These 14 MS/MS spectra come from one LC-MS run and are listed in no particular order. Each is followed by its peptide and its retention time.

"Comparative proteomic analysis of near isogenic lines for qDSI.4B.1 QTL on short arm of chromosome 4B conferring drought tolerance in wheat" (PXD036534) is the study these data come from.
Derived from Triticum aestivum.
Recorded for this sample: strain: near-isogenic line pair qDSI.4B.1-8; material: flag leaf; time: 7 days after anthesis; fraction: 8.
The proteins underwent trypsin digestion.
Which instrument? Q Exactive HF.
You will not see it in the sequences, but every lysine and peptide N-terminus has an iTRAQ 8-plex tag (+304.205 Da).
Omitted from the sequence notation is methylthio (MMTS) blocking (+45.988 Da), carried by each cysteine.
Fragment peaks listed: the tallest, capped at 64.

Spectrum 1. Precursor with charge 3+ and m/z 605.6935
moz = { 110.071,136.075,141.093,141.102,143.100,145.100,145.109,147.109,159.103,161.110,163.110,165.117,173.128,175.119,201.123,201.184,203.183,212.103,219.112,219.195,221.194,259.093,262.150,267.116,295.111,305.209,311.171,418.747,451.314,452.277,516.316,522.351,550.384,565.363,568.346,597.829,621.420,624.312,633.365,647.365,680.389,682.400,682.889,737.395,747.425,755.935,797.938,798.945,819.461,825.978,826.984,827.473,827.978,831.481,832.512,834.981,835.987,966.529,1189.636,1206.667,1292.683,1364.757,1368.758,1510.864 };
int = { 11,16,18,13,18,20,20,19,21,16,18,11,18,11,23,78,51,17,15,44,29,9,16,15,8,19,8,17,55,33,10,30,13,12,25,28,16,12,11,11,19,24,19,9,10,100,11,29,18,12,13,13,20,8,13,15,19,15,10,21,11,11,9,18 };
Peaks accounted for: 451.314 -> y1 +K, 522.351 -> y2 +A, 621.420 -> y3 +V, 832.512 -> y5 +PN, 568.346 -> y7^2 +RF, 682.400 -> y9^2 +LD, 452.277 -> b1 +F, 565.363 -> b2 +L, 680.389 -> b3 +D, 418.747 -> b4^2 +R, 597.829 -> b7^2 +FPN, 647.365 -> b8^2 +V, 1364.757 -> b9 +A, 682.889 -> b9^2, 819.461 -> b4-17, 966.529 -> b5-17, 311.171 -> int(PNV), 305.209 -> tag ion
Putative peptide: FLDRFPNVAK
ID confidence: near certain, 99%
tR = 54.5 min

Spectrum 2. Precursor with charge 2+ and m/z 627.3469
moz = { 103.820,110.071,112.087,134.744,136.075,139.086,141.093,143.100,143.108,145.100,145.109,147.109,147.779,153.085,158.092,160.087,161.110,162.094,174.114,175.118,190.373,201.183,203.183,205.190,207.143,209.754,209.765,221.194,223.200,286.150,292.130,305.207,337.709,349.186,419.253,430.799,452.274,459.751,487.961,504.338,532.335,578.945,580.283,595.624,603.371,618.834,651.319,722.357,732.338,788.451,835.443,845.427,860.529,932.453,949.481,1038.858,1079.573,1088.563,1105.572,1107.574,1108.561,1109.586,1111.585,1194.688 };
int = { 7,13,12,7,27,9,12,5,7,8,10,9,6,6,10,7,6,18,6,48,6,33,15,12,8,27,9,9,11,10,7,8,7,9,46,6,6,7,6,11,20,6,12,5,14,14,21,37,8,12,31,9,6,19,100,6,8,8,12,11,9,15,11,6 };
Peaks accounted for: 175.118 -> y1 +R, 580.283 -> y5, 651.319 -> y6 +A, 722.357 -> y7 +A, 835.443 -> y8 +L, 419.253 -> b1 +N, 532.335 -> b2 +L, 603.371 -> b3 +A, 788.451 -> b6 +AGG, 1079.573 -> b8 +YQ, 158.092 -> y1-17, 286.150 -> y2-17, 504.338 -> a2, 618.834 -> parent-17^2, 112.087 -> imm(R-17), 136.075 -> imm(Y)
Putative peptide: NLAAGGYQR
ID confidence: near certain, 99%
tR = 21.2 min

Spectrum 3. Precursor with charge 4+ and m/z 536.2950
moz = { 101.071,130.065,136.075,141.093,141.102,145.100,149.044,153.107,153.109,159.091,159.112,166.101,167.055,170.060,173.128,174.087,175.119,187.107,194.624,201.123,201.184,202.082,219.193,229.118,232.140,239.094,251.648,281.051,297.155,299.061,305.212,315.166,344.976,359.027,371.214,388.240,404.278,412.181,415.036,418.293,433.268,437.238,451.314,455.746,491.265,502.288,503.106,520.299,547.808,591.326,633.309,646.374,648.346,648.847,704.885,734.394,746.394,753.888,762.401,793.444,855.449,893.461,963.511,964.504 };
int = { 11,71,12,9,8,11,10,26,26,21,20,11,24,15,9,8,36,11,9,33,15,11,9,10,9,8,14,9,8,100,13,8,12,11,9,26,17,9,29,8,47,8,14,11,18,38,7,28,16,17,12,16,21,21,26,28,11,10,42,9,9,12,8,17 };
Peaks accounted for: 175.119 -> y1 +R, 388.240 -> y3 +GR, 194.624 -> y3^2, 455.746 -> y7^2, 491.265 -> y8^2 +A, 547.808 -> y9^2 +I, 591.326 -> y10^2 +S, 648.346 -> y11^2 +N, 704.885 -> y12^2 +L, 762.401 -> y13^2 +D, 855.449 -> y15^2 +SV, 433.268 -> b1 +Q, 520.299 -> b2 +S, 734.394 -> b4 +VD, 371.214 -> y3-17, 633.309 -> y5-17, 746.394 -> y6-17, 893.461 -> y7-17, 963.511 -> y8-18, 964.504 -> y8-17, 753.888 -> y13-17^2, 502.288 -> b2-18, 297.155 -> int(LNS-18), 315.166 -> int(LNS), 101.071 -> imm(Q), 305.212 -> tag ion, 648.847 -> y11^2+i
Putative peptide: QSVDLNSIAFLFDGRR
ID confidence: near certain, 99%
tR = 73.4 min

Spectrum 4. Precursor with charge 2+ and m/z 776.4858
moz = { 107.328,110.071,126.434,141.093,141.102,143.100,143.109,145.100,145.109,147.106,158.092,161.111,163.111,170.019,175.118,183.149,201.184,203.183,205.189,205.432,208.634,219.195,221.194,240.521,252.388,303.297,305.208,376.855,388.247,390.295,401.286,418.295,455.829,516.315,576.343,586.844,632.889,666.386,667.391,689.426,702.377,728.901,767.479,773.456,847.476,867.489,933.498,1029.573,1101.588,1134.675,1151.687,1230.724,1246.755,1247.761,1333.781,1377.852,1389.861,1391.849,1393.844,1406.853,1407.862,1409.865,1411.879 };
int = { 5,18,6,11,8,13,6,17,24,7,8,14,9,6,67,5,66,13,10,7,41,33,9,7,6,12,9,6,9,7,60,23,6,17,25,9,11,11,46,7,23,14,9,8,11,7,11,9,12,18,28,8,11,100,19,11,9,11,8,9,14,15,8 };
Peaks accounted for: 175.118 -> y1 +R, 401.286 -> y3 +LI, 516.315 -> y4 +D, 702.377 -> y6 +GE, 1134.675 -> y7 +K, 418.295 -> b1 +L, 1151.687 -> b5, 576.343 -> b5^2, 632.889 -> b6^2 +L, 1377.852 -> b7 +I, 689.426 -> b7^2, 158.092 -> y1-17, 1246.755 -> b6-18, 767.479 -> parent-18^2
Putative peptide: LKGEDLIR
ID confidence: near certain, 98%
tR = 34.2 min

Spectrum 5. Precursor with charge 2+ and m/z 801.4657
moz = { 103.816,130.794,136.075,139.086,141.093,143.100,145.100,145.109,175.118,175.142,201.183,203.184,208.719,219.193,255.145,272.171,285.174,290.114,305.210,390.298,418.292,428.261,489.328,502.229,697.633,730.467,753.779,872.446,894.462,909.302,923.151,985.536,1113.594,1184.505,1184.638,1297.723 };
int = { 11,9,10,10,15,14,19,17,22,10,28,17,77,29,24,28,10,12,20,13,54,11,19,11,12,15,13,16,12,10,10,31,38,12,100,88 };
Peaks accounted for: 175.118 -> y1 +R, 272.171 -> y2 +P, 428.261 -> y4 +GV, 872.446 -> y9, 985.536 -> y10 +L, 1113.594 -> y11 +Q, 1184.638 -> y12 +A, 418.292 -> b1 +I, 489.328 -> b2 +A, 730.467 -> b4 +QL, 255.145 -> y2-17, 390.298 -> a1, 305.210 -> tag ion
Putative peptide: IAQLSNTAAGVPR
ID confidence: near certain, 99%
tR = 45.2 min

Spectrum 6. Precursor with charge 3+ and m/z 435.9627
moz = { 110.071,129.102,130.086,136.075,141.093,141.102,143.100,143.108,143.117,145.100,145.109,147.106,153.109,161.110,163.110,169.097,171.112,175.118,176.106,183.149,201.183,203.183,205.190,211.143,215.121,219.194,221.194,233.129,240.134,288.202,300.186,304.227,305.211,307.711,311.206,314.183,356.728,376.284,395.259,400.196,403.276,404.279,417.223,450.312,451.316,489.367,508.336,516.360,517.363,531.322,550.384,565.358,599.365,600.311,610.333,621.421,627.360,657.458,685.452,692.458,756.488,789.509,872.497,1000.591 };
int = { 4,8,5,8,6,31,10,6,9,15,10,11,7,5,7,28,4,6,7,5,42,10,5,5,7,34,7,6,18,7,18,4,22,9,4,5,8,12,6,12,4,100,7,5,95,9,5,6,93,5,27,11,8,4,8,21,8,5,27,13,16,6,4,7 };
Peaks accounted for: 451.316 -> y1 +K, 550.384 -> y2 +V, 621.421 -> y3 +A, 692.458 -> y4 +A, 789.509 -> y5 +P, 395.259 -> y5^2, 404.279 -> b1 +V, 517.363 -> b2 +L, 685.452 -> b4 +PA, 756.488 -> b5 +A, 376.284 -> a1, 489.367 -> a2, 657.458 -> a4, 141.102 -> int(PA-28), 143.117 -> int(AV-28), 169.097 -> int(PA), 171.112 -> int(AV), 183.149 -> int(LP-28), 211.143 -> int(LP), 240.134 -> int(PAA), 305.211 -> tag ion
Putative peptide: VLPAAVK
ID confidence: near certain, 99%
tR = 36.4 min

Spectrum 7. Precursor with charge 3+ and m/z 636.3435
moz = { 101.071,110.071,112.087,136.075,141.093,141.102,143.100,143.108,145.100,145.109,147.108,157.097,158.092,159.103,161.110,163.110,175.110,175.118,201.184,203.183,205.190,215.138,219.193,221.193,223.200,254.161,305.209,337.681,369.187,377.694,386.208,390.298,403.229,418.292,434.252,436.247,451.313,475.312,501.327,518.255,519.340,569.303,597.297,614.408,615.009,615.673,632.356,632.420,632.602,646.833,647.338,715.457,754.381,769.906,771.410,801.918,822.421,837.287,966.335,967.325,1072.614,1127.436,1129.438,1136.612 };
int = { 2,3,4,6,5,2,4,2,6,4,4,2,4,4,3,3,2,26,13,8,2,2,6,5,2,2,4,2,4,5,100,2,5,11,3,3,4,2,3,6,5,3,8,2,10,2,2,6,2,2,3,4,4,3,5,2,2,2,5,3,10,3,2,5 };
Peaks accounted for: 175.118 -> y1 +R, 403.229 -> y3 +VE, 518.255 -> y4 +D, 337.681 -> y5^2 +R, 771.410 -> y6 +P, 386.208 -> y6^2, 418.292 -> b1 +L, 519.340 -> b2 +T, 632.420 -> b3 +I, 1136.612 -> b7, 158.092 -> y1-17, 754.381 -> y6-17, 377.694 -> y6-17^2, 501.327 -> b2-18, 614.408 -> b3-18, 1072.614 -> b7-64, 390.298 -> a1, 615.009 -> parent-64^3, 215.138 -> int(TI), 254.161 -> int(PR), 369.187 -> int(DPR), 597.297 -> int(PRDVE), 112.087 -> imm(R-17), 305.209 -> tag ion
Putative peptide: LTIM(+15.99)IEDPRDVER
ID confidence: near certain, 99%
tR = 49.4 min

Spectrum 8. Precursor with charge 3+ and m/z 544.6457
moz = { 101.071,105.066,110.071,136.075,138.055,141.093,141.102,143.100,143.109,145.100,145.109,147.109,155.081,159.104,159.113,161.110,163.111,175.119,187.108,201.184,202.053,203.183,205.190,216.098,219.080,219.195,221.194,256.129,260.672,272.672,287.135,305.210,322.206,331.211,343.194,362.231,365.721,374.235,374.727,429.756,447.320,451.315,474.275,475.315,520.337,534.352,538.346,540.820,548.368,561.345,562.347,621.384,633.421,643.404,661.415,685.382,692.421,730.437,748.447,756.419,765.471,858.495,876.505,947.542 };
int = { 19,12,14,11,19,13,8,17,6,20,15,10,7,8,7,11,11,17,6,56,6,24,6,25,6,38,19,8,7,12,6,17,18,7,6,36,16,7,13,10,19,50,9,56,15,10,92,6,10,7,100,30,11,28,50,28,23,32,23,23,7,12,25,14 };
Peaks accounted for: 451.315 -> y1 +K, 538.346 -> y2 +S, 685.382 -> y3 +M(+15.99), 343.194 -> y3^2, 756.419 -> y4 +A, 362.231 -> b1 +G, 475.315 -> b2 +L, 562.347 -> b3 +S, 661.415 -> b4 +V, 748.447 -> b5 +S, 876.505 -> b6 +Q, 947.542 -> b7 +A, 520.337 -> y2-18, 260.672 -> y2-18^2, 621.384 -> y3-64, 692.421 -> y4-64, 643.404 -> b4-18, 730.437 -> b5-18, 858.495 -> b6-18, 447.320 -> a2, 534.352 -> a3, 633.421 -> a4, 159.113 -> int(SV-28), 187.108 -> int(SV), 216.098 -> int(SQ), 219.080 -> int(AM(+15.99)), 287.135 -> int(SQA), 101.071 -> imm(Q), 305.210 -> tag ion
Putative peptide: GLSVSQAM(+15.99)SK
ID confidence: near certain, 99%
tR = 24.4 min

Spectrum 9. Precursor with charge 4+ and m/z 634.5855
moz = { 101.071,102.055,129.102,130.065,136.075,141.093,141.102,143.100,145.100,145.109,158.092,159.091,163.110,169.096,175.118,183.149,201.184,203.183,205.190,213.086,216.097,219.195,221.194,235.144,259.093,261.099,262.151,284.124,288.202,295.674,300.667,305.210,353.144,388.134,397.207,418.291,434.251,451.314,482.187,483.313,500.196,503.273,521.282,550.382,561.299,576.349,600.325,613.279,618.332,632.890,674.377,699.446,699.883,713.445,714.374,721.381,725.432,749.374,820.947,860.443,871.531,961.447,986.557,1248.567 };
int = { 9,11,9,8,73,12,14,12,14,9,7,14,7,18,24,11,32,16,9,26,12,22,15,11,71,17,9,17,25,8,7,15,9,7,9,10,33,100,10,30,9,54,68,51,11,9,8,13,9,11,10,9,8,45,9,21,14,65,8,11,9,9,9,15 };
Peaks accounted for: 451.314 -> y1 +K, 550.382 -> y2 +V, 713.445 -> y3 +Y, 434.251 -> b1 +E, 521.282 -> b2 +S, 618.332 -> b3 +P, 749.374 -> b4 +M, 961.447 -> b6 +PD, 1248.567 -> b9 +ASE, 503.273 -> b2-18, 600.325 -> b3-18, 721.381 -> a4, 213.086 -> int(PD), 216.097 -> int(TN), 284.124 -> int(PDA), 500.196 -> int(PDASE), 613.279 -> int(PDASEL), 102.055 -> imm(E), 136.075 -> imm(Y), 305.210 -> tag ion
Putative peptide: ESPMPDASELFTNVYVK
ID confidence: near certain, 99%
tR = 72.5 min

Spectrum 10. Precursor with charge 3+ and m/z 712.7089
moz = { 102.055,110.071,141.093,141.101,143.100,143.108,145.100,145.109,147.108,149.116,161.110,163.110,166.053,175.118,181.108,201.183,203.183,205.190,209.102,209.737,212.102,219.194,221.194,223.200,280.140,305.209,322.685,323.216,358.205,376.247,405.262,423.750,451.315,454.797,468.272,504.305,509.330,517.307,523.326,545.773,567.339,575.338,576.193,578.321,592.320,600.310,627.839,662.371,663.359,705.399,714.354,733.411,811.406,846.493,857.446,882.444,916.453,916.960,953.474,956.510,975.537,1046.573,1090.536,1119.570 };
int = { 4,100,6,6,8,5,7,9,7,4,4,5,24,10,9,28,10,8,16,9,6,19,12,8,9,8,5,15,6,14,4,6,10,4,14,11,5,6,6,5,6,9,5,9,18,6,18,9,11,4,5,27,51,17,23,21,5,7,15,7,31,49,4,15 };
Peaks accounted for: 451.315 -> y1 +K, 600.310 -> y2 +C, 714.354 -> y3 +N, 811.406 -> y4 +P, 882.444 -> y5 +A, 953.474 -> y6 +A, 1090.536 -> y7 +H, 545.773 -> y7^2, 376.247 -> b1 +A, 504.305 -> b2 +Q, 575.338 -> b3 +A, 662.371 -> b4 +S, 733.411 -> b5 +A, 846.493 -> b6 +L, 975.537 -> b7 +E, 1046.573 -> b8 +A, 592.320 -> b9^2 +H, 627.839 -> b10^2 +A, 663.359 -> b11^2 +A, 181.108 -> int(AH-28), 209.102 -> int(AH), 212.102 -> int(PN), 280.140 -> int(AHA), 102.055 -> imm(E), 110.071 -> imm(H), 305.209 -> tag ion
Putative peptide: AQASALEAHAAPNCK
ID confidence: near certain, 99%
tR = 33.6 min

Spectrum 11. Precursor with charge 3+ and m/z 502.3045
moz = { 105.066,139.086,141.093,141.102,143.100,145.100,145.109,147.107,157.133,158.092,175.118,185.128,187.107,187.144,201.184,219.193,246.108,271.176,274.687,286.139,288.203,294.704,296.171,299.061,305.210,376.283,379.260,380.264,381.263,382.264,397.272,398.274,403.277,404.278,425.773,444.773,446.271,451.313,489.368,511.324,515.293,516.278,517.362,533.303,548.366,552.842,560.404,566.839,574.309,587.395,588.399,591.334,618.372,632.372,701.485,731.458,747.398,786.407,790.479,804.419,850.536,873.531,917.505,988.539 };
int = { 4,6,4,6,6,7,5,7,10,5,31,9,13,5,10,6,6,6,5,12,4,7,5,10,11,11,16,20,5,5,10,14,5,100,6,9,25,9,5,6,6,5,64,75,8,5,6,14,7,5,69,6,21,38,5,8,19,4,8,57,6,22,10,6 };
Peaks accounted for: 175.118 -> y1 +R, 288.203 -> y2 +I, 446.271 -> y4 +GT, 533.303 -> y5 +S, 632.372 -> y6 +V, 747.398 -> y7 +D, 804.419 -> y8 +G, 917.505 -> y9 +L, 988.539 -> y10 +A, 404.278 -> b1 +V, 517.362 -> b2 +I, 588.399 -> b3 +A, 701.485 -> b4 +L, 873.531 -> b6 +GD, 158.092 -> y1-17, 271.176 -> y2-17, 515.293 -> y5-18, 516.278 -> y5-17, 786.407 -> y8-18, 376.283 -> a1, 489.368 -> a2, 560.404 -> a3, 157.133 -> int(IA-28), 185.128 -> int(IA), 187.107 -> int(VS), 246.108 -> int(SGT), 286.139 -> int(LGD), 305.210 -> tag ion
Putative peptide: VIALGDVSGTIR
ID confidence: near certain, 99%
tR = 58.7 min

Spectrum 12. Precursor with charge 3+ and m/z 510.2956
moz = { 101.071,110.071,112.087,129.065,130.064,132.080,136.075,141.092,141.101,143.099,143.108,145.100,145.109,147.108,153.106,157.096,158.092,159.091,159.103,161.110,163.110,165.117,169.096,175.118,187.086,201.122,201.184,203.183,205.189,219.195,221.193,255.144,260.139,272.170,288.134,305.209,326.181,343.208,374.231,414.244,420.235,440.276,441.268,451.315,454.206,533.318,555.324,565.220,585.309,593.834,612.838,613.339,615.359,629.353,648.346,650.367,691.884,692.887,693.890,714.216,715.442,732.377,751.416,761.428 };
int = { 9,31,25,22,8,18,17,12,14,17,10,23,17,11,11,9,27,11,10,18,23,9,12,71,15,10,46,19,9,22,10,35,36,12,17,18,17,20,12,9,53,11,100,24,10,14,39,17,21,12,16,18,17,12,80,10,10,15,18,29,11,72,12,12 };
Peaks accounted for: 175.118 -> y1 +R, 272.170 -> y2 +P, 343.208 -> y3 +A, 414.244 -> y4 +A, 441.268 -> y8^2, 555.324 -> y10^2 +LD, 420.235 -> b1 +D, 533.318 -> b2 +L, 648.346 -> b3 +D, 761.428 -> b4 +L, 593.834 -> b8^2, 629.353 -> b9^2 +A, 158.092 -> y1-17, 255.144 -> y2-17, 326.181 -> y3-17, 650.367 -> y6-17, 751.416 -> y7-17, 112.087 -> imm(R-17), 305.209 -> tag ion
Putative peptide: DLDLTRPAAPR
ID confidence: near certain, 99%
tR = 30.4 min

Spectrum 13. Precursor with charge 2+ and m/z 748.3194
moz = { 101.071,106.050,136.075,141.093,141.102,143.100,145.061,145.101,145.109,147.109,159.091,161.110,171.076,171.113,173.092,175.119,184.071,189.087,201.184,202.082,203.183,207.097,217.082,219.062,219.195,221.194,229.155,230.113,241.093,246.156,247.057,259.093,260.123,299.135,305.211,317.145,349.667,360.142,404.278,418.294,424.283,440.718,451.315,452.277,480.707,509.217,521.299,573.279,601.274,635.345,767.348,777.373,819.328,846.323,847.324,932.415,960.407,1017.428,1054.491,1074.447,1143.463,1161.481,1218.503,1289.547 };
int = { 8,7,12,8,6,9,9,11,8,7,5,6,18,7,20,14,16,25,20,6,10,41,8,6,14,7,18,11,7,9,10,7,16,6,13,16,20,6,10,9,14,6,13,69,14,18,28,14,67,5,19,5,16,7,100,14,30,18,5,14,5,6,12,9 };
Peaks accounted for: 106.050 -> y1 +S, 207.097 -> y2 +T, 452.277 -> b1 +F, 601.274 -> b2 +C, 847.324 -> b4 +PC, 960.407 -> b5 +L, 1017.428 -> b6 +G, 1074.447 -> b7 +G, 1161.481 -> b8 +S, 1218.503 -> b9 +G, 1289.547 -> b10 +A, 189.087 -> y2-18, 260.123 -> y3-18, 317.145 -> y4-18, 1143.463 -> b8-18, 424.283 -> a1, 573.279 -> a2, 819.328 -> a4, 932.415 -> a5, 145.061 -> int(GS), 171.113 -> int(LG), 173.092 -> int(AT), 184.071 -> int(GGS-18), 202.082 -> int(GGS), 219.062 -> int(CP-28), 230.113 -> int(GAT), 247.057 -> int(CP), 360.142 -> int(PCL), 305.211 -> tag ion
Putative peptide: FCPCLGGSGATS
ID confidence: near certain, 99%
tR = 75.0 min

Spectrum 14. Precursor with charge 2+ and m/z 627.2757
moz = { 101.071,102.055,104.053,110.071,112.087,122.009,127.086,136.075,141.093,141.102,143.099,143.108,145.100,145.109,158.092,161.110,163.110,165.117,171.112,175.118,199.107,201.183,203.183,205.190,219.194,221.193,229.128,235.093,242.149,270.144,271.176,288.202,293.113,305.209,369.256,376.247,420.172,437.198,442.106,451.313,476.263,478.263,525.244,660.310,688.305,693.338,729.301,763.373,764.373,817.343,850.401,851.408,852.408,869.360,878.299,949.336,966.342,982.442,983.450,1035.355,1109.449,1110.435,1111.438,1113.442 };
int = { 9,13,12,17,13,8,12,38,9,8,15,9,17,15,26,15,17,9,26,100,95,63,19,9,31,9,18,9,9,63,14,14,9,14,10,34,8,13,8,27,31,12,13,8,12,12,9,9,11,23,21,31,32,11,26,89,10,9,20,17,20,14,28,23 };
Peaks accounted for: 175.118 -> y1 +R, 288.202 -> y2 +L, 437.198 -> y3 +C, 729.301 -> y5 +YE, 878.299 -> y6 +C, 376.247 -> b1 +A, 525.244 -> b2 +C, 688.305 -> b3 +Y, 817.343 -> b4 +E, 966.342 -> b5 +C, 158.092 -> y1-17, 271.176 -> y2-17, 420.172 -> y3-17, 660.310 -> a3, 442.106 -> int(CYE), 102.055 -> imm(E), 112.087 -> imm(R-17), 136.075 -> imm(Y), 305.209 -> tag ion
Putative peptide: ACYECLR
ID confidence: near certain, 99%
tR = 57.8 min